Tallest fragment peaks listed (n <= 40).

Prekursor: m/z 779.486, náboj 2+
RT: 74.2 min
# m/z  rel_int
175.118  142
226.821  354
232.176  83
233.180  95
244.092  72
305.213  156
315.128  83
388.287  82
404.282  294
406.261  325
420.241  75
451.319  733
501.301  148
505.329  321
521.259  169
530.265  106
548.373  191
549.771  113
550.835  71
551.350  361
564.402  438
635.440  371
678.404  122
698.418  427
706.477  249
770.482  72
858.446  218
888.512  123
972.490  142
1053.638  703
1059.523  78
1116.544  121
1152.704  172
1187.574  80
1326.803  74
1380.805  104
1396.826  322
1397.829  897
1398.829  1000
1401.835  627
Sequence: [+304.2071]-TVPASQIVAIVR
Est. probability: 90%
Molecular formula: C64[13C]7H125N17[15N]2O19; Bonds covered: 4 of 11; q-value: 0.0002; Order taken from the database: P3-Q6, I7-V11
Peak assignments: y(1)+ (175.12), y(10)+ (1053.64), y(11)+ (1152.70), b(1)+ (406.26), b(2)+ (505.33), b(6)+ (888.51), prec-H2O++ (770.48), whole tag (305.21)
Looks chimeric with: [+304.2071]-VFFC[+57.0215]NSGAEANEAALK[+304.2071] [z=3] - y(1)+ (451.32), b(2)+ (551.35), y(2)+ (564.40), y(3)+ (635.44), b(3)+ (698.42), y(4)+ (706.48), b(4)+ (858.45), b(5)+ (972.49), b(6)+ (1059.52), b(7)+ (1116.54), b(8)+ (1187.57)

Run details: Cleaved with trypsin. Instrument of acquisition: Orbitrap Fusion Lumos.